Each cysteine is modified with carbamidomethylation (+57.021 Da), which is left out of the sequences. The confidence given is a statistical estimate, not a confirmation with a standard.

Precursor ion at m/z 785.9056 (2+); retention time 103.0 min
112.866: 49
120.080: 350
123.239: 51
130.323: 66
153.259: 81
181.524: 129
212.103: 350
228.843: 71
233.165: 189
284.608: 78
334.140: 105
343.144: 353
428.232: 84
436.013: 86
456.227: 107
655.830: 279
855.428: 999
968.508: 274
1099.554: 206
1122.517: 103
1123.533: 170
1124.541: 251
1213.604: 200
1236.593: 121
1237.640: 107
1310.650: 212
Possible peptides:
#1 LFPNMLPSTFFEK (prob. 0.90)
Formula: C76H111N15O19S
Mass error: +4.1 ppm
Explained intensity: 69%
Protein match: LETM1 family protein (TGME49_288400, S8EWP8)
Order taken from the database: L1-F2, P7-K13
Peaks accounted for: 120.080 [imm. F], 212.103 [internal PN], 233.165 [a2], 343.144 [internal PNM], 456.227 [internal PNML], 655.830 [y11++], 855.428 [y7], 968.508 [y8], 1099.554 [y9], 1213.604 [y10], 1310.650 [y11]

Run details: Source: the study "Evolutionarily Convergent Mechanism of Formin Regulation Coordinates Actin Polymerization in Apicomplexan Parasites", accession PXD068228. This one is from Toxoplasma gondii ME49. The sample: strain: ME49; extract: in-gel tryptic digest. The peptides come from proteins digested with trypsin. The data come from Orbitrap Eclipse.